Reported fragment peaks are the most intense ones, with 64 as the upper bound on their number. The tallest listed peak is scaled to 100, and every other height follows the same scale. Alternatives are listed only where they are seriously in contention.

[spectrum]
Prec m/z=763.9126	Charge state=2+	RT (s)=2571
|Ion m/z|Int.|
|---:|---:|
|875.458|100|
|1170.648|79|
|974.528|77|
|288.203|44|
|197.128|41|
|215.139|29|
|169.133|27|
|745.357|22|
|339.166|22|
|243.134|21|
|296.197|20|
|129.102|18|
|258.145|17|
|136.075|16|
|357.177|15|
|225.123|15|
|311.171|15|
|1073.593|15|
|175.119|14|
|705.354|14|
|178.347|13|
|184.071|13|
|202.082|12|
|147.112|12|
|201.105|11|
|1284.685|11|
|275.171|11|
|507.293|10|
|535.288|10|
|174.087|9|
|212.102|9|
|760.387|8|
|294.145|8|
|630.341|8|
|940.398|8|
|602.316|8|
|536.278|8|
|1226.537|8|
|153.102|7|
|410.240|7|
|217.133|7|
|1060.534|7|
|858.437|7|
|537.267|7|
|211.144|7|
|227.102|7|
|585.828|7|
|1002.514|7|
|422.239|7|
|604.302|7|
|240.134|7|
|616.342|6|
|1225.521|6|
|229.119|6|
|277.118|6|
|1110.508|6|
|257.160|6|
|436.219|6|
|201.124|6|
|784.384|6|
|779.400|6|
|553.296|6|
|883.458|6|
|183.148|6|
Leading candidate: ELNPVVLGTSNDLR [99%]
Cleavages seen: 9 of 13
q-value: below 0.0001
Neutral mass: 1525.811 Da
Residues whose order the peaks leave open: E1-L2, L7-G8, S10-D12
Fragment matches: int PV-CO 169.133, int SN-CO 174.087, y1 175.119, int SN-H2O 184.071, int PV 197.128, int DL-CO 201.124, int SN 202.082, int NP 212.102, a2 215.139, b2-H2O 225.123, int DL 229.119, b2 243.134, y2 288.203, int PVV 296.197, int NPV 311.171, b3-H2O 339.166, b3 357.177, int NPVV 410.240, b4-H2O 436.219, b5-H2O 535.288, b5 553.296, y11^2+ 585.828, y5 604.302, y6 705.354, y8-NH3 858.437, y8 875.458, y9 974.528, y10 1073.593, y11 1170.648, y12 1284.685

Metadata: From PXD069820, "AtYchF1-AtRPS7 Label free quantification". The specimen is from Arabidopsis thaliana. Label-free proteomics of Arabidopsis seedlings overexpressing AtYchF1 or AtRPS7 in their respective knockdown mutant backgrounds. Lines expressing interaction-deficient mutant forms are included to assess the functional significance of the YchF1–RPS7 interaction, with Columbia wild type as a control. Proteins were digested with trypsin. The mass spectrometer used was Orbitrap Fusion Lumos, with HCD as the fragmentation method.